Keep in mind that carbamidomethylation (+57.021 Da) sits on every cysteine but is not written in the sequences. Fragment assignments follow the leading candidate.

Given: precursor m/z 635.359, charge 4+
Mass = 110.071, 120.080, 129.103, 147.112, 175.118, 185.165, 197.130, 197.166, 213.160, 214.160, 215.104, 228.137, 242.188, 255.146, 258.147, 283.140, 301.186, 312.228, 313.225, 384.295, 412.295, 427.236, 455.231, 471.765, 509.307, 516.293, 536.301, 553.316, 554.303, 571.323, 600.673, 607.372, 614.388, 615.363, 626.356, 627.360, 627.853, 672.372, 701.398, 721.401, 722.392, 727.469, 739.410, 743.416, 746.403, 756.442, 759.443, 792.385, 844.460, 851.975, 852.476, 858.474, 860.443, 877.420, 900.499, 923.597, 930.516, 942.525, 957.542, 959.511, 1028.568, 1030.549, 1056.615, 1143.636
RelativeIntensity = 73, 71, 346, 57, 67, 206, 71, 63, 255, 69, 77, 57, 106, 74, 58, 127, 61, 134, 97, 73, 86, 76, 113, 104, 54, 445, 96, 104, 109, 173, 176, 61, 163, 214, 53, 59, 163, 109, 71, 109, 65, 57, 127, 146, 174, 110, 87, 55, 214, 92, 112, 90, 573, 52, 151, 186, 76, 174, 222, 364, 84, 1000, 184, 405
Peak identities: 110.071 imm. H, 120.080 imm. F, 129.103 y1-H2O+, 147.112 y1+, 258.147 y2-H2O+, 283.140 int(PGQ), 455.231 b4-NH3+, 553.316 b5-H2O+, 554.303 b5-NH3+, 571.323 b5+, 600.673 y16+++, 614.388 y5+, 701.398 y12-NH3++, 721.401 b7-H2O+, 722.392 b7-NH3+, 727.469 y6+, 739.410 b7+, 759.443 y13++, 851.975 y15++, 852.476 y15++ isotope, 900.499 y16++, 923.597 y8+
Top candidate: QPVFVPAPGQVQETHPVLPLKEK (prob. 0.90)
Mods: none; Explained intensity: 28%; Observed mass: 2537.407 Da; Order not fixed by the main ion series: Q1-V5, P6-A7, G9-Q10, V11-H15, P16-V17, P19-E22

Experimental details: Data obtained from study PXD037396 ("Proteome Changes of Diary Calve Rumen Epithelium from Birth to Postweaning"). The material is from Bos taurus. Sample conditions: strain: Holstein; material: rumen epithelium. Proteins were digested with trypsin. The peptide ions were fragmented by HCD; the mass spectrometer was Q Exactive HF.